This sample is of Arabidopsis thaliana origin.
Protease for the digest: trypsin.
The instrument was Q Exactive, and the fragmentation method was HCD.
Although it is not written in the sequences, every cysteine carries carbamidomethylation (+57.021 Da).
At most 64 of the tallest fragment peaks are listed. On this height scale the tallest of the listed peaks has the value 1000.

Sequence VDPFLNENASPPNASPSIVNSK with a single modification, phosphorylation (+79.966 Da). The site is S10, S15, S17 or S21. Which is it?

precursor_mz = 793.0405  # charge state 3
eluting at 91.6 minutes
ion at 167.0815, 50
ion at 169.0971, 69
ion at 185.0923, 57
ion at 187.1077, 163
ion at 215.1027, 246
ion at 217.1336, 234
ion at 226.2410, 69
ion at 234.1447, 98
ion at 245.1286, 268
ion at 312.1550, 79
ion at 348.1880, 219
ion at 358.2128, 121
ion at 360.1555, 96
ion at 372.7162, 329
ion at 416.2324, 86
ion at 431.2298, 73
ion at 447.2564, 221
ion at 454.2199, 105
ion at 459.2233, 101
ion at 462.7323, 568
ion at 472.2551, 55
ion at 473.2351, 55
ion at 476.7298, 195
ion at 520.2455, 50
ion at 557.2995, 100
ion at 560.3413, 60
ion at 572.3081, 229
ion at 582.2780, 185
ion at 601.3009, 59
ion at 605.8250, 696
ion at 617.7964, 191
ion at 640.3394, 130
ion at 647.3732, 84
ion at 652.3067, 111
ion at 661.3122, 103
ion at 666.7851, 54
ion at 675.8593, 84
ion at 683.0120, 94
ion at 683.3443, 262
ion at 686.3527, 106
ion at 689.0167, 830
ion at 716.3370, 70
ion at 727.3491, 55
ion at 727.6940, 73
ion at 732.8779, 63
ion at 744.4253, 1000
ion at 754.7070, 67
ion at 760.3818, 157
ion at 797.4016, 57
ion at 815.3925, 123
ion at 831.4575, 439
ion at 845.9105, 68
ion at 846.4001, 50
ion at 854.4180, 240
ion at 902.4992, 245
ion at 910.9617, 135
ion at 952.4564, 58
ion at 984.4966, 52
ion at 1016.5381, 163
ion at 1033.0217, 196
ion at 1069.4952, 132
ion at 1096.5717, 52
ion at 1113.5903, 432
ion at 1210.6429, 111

The fragment evidence, y12^2 at 605.8250, y8 at 831.4575 and y11 at 1113.5903, agrees with S10 but not with S15. S10 accounts for y12^2 at 605.8250, y7 at 744.4253 and y8 at 831.4575, which S17 cannot do. There is a fit between y12^2 at 605.8250, y7 at 744.4253 and y8 at 831.4575 and S10, and none between y12^2 at 605.8250, y7 at 744.4253 and y8 at 831.4575 and S21. S10 is the modified position, so the peptide reads VDPFLNENAS[+79.9663]PPNASPSIVNSK.

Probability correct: 99%
Identified fragments:
- SP-18 internal, 167.0815
- SP internal, 185.0923
- a2, 187.1077
- b2, 215.1027
- PF-28 internal, 217.1336
- y2, 234.1447
- PF internal, 245.1286
- b3, 312.1550
- y3, 348.1880
- PFL internal, 358.2128
- DPF internal, 360.1555
- y7^2, 372.7162
- y8^2, 416.2324
- a4, 431.2298
- y4, 447.2564
- b4, 459.2233
- PFLN internal, 472.2551
- y11^2, 557.2995
- y5, 560.3413
- b5, 572.3081
- PFLNE internal, 601.3009
- y12^2, 605.8250
- y13-98^2, 640.3394
- y6, 647.3732
- y14-98^2, 675.8593
- b6, 686.3527
- y14-17^2, 716.3370
- y15-98^2, 732.8779
- y7, 744.4253
- parent-98^3, 760.3818
- y16-98^2, 797.4016
- b7, 815.3925
- y8, 831.4575
- y17-98^2, 854.4180
- y9, 902.4992
- y18-98^2, 910.9617
- y19-98^2, 984.4966
- y10, 1016.5381
- y20-98^2, 1033.0217
- b10-98, 1069.4952
- y11-17, 1096.5717
- y11, 1113.5903
- y12, 1210.6429